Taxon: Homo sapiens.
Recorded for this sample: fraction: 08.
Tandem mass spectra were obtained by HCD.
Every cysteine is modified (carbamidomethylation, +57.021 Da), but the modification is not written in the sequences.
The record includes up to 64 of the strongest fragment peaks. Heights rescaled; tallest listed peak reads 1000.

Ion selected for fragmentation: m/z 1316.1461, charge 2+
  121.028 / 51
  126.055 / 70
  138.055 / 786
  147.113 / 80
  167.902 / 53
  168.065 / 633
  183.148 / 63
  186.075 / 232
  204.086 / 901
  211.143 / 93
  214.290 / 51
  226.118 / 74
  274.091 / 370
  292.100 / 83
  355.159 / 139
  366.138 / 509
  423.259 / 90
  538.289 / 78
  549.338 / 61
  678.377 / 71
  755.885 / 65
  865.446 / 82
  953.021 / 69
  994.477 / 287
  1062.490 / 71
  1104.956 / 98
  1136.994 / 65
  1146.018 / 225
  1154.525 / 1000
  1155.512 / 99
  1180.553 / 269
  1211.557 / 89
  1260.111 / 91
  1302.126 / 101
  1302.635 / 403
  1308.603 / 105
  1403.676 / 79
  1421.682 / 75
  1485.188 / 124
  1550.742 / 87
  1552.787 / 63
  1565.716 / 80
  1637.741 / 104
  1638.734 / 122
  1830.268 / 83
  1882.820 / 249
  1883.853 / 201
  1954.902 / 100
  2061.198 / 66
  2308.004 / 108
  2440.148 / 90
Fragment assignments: 147.113: y1+ +K | 423.259: y3+ +YL | 538.289: y4+ +D | 865.446: y7+ +QAQ | 994.477: y8+ +E | 1180.553: y9+ +W | 1308.603: y10+ +Q | 1421.682: y11+ +L | 1550.742: y12+ +E | 1637.741: y13+ +S | 1882.820: y16+ +GGM | 2308.004: y20+ | 1154.525: y20++ | 211.143: b2+ +LP | 549.338: b5+ +LPQ | 678.377: b6+ +E | 1403.676: y11-H2O+ | 1146.018: y20-NH3++ | 183.148: a2+ | 355.159: internal PQE | 1638.734: y13+ isotope
ID: LPLPQEAGGMSELQWEQAQDYLK
Assignment confidence: 99%
Modified residues: none
Molecular formula: C117H179N29O38S
Error: +3.4 ppm
Share of listed intensity explained: 38%
Cleavages seen: 15 of 22
Protein match: Matrilysin (MMP7, P09237)
Residues: 18-40
Order taken from the database: L1-P2, P4-Q5, G8-M10, Q17-Q19, Y21-L22